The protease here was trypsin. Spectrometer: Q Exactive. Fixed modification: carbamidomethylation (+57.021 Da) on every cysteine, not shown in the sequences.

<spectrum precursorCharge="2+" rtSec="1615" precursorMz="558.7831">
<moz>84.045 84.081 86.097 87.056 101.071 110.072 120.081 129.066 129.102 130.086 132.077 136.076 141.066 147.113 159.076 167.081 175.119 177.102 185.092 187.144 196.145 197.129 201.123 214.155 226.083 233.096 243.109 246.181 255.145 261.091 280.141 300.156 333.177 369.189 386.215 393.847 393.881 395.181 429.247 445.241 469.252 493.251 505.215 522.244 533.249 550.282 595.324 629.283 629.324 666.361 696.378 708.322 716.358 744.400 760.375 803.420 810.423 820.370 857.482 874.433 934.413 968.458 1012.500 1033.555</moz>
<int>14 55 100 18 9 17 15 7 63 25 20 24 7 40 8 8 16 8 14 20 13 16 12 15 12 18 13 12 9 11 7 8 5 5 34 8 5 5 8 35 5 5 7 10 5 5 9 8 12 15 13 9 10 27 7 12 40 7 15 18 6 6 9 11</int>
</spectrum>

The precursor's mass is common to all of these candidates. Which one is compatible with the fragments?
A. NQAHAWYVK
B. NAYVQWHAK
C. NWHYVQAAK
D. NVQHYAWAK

(A)
Totals of matched b and y ions: 8 for A, 1 for B, 1 for C and 1 for D.

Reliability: 99%
Fragment matches:
129.10 → y1-H2O
84.08 → immonium K-NH3
147.11 → y1
130.09 → y1-NH3
136.08 → immonium Y
87.06 → a1
110.07 → immonium H
666.36 → y5
84.05 → immonium Q-NH3
243.11 → b2
803.42 → y6
246.18 → y2
226.08 → b2-NH3
522.24 → b5
708.32 → b6
101.07 → immonium Q
595.32 → y4
280.14 → int(AHA)
505.22 → b5-NH3
493.25 → y8-NH3++
395.18 → int(HAW)